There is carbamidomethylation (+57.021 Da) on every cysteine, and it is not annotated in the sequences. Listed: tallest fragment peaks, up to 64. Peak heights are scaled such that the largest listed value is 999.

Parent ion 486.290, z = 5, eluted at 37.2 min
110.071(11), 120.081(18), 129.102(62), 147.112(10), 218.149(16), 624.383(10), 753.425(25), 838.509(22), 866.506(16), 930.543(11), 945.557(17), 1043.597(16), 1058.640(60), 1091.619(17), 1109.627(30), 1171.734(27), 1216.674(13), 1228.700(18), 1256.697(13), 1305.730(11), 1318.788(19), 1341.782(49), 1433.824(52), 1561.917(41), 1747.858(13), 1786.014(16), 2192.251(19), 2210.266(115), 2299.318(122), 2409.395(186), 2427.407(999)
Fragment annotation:
ion	m/z
p	2427.407
b18	2210.266
y1-H2O	129.102
y9	1058.640
y12	1433.824
y13	1561.917
b9	1109.627
y10	1171.734
b6	753.425
a7	838.509
y11	1318.788
b18-H2O	2192.251
immonium F	120.081
a10	1228.700
y8	945.557
b9-H2O	1091.619
y15-H2O	1786.014
b7	866.506
y2	218.149
b10	1256.697
y1	147.112
b5	624.383
Match: PRKIEEIKDFLLTARRKDAK
Est. probability: 99%
Modifications: none | Elemental formula: C108H187N33O30 | Calculated monoisotopic mass: 2426.4122 Da | Intensity explained: 79% | Protein: Large ribosomal subunit protein eL38 (Rpl38, Q9JJI8) | Observed mass: 2426.414 Da | Stretches of unproven order: P1-E5, T13-D18

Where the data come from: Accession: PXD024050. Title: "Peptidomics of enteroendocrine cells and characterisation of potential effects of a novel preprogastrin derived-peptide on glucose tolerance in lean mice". Organism(s): Mus musculus. Keep in mind that nobody digested this sample with a protease before measuring it. MS instrument: Q Exactive.